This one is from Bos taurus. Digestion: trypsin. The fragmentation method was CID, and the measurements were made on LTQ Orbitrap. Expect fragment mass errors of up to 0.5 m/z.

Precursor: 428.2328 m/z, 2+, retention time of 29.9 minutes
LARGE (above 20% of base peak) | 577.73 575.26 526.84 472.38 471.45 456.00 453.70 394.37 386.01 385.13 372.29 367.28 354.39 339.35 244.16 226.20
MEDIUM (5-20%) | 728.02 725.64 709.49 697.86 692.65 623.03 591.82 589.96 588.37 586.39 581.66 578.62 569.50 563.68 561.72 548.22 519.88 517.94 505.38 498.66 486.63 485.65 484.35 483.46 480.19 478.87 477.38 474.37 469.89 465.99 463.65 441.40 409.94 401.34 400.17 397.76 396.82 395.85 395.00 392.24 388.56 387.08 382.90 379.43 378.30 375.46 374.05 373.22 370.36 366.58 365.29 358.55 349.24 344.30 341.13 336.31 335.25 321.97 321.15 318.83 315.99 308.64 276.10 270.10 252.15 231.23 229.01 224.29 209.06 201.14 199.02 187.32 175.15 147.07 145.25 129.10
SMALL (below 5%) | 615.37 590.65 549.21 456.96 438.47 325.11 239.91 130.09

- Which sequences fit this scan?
  - [-17.0265]-QGTDVKPK - confident

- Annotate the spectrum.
  129.10,y1-H2O+
147.07,y1+
226.20,y2-H2O+
244.16,y2+
252.15,b3-H2O+
270.10,b3+
372.29,y3+
373.22,y3+ iso1
385.13,b4+
386.01,b4+ iso1
471.45,y4+
472.38,y4+ iso1
484.35,b5+
586.39,y5+